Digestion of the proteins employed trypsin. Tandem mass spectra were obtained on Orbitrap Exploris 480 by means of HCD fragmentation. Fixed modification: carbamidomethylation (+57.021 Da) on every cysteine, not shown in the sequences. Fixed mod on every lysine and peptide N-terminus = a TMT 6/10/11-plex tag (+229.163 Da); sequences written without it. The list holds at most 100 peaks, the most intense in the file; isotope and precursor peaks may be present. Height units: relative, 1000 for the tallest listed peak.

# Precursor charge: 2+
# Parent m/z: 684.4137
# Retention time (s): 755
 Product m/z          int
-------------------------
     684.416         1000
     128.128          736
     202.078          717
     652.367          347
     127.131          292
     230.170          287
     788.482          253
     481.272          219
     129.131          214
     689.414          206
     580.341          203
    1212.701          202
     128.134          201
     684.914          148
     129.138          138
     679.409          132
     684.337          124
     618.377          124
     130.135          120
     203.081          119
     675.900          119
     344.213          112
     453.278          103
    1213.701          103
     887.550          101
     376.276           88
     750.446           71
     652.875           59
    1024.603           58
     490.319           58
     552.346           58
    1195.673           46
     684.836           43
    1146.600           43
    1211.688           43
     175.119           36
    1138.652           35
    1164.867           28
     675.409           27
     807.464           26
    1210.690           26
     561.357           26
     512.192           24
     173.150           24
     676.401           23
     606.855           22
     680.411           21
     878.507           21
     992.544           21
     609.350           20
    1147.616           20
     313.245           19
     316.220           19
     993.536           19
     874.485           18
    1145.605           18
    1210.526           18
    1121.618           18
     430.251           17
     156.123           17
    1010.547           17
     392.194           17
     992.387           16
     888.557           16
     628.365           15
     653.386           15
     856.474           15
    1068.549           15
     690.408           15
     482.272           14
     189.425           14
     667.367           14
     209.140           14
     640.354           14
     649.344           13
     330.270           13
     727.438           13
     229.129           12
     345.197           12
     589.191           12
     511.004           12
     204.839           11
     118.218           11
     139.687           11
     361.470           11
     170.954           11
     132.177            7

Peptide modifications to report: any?
Negative.

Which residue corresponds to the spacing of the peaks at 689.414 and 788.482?
The difference is 99.068, which corresponds to valine (V), residue mass 99.068.

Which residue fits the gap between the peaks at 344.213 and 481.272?
They sit 137.059 apart, and that matches histidine (H) (residue mass 137.059).

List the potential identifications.
NHVVAGANK
Assignment confidence: almost certain, 99%

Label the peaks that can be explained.
127.131 tag reporter, 128.128 tag reporter, 128.134 tag reporter, 129.131 tag reporter, 129.138 tag reporter, 130.135 tag reporter, 230.170 cleaved tag, 316.220 a1, 344.213 b1, 376.276 y1, 453.278 a2, 481.272 b2, 482.272 b2 13C, 490.319 y2, 552.346 a3, 561.357 y3, 580.341 b3, 618.377 y4, 675.409 prec-H2O^2, 675.900 prec-NH3^2, 676.401 prec-NH3^2 13C, 679.409 b4, 680.411 b4 13C, 684.416 prec^2, 684.914 prec^2 13C, 689.414 y5, 750.446 b5, 788.482 y6, 807.464 b6, 878.507 b7, 887.550 y7, 888.557 y7 13C, 992.544 b8, 1024.603 y8

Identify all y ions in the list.
y1, y2, y3, y4, y5, y6, y7 and y8.